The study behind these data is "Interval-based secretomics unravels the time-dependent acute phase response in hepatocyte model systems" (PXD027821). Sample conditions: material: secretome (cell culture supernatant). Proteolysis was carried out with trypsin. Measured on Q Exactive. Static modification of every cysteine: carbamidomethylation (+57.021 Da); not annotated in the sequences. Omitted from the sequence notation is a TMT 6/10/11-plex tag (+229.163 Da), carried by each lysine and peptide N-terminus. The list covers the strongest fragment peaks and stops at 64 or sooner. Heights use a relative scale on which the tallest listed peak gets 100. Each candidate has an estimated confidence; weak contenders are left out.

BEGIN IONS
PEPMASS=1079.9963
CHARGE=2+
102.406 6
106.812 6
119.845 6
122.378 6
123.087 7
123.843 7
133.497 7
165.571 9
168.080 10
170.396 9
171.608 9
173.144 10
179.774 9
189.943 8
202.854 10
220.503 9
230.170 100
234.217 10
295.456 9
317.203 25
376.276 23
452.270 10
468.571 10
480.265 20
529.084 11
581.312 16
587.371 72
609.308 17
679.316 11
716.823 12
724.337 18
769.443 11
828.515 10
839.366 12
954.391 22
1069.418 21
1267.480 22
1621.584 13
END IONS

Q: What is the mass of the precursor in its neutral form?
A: (m/z − 1.00728) × 2 = 2157.978 Da.

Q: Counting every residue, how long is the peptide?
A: 14 residues.

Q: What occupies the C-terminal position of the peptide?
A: Lysine [K].

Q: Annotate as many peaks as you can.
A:
376.276  y1 +K
587.371  y3 +PN
828.515  y5 +LQ
317.203  b1 +S
480.265  b2 +Y
609.308  b3 +E
724.337  b4 +D
839.366  b5 +D
954.391  b6 +D
1069.418  b7 +D
1267.480  b9-CH4SO
452.270  a2
581.312  a3
230.170  cleaved tag

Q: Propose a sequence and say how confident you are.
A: {"SYEDDDDM[Oxidation]DLQPNK": "99%"}

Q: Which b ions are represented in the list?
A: b1, b2, b3, b4, b5, b6 and b7.

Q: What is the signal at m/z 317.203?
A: m/z 317.203 is b1: the first residue (S), charge 1+.

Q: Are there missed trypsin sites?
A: No.